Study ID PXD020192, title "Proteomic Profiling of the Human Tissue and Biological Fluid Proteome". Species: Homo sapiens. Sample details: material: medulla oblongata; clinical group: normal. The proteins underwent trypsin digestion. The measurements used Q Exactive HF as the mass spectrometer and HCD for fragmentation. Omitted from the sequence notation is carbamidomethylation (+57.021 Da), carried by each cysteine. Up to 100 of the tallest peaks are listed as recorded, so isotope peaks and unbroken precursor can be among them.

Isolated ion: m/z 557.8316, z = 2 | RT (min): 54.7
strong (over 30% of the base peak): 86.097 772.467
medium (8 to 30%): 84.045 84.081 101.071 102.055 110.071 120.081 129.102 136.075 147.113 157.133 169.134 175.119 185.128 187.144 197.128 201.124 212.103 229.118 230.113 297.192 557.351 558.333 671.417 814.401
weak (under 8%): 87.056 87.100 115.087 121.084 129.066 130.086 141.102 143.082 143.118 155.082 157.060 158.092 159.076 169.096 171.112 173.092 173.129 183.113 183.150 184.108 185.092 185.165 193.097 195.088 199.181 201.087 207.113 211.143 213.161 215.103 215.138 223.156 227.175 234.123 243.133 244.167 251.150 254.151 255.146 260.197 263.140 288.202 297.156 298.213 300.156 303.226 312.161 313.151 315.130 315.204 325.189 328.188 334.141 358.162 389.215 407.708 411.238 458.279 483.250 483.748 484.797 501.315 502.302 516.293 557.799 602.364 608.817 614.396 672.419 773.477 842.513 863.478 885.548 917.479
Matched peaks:
mz,ion
175.12,y1 +R
288.20,y2 +L
501.32,y4 +NV
614.40,y5 +L
671.42,y6 +G
772.47,y7 +T
885.55,y8 +I
129.07,b2 +AG
230.11,b3 +T
158.09,y1-NH3
484.80,y9-H2O++
212.10,b3-H2O
325.19,b4-H2O
483.25,b6-H2O
101.07,a2
86.10,Imm-L/I
87.06,Imm-N
87.10,Imm-L/I iso1
672.42,y6 iso1
Peptide call: AGTITGLNVLR
Match probability: 99%
Error: -1.8 ppm | Matched intensity: 36% | Bonds covered: 8 of 10 | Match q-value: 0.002 | From protein: Heat shock-related 70 kDa protein 2 (HSPA2, P54652) | Order not shown by the fragments: A1-G2, N8-V9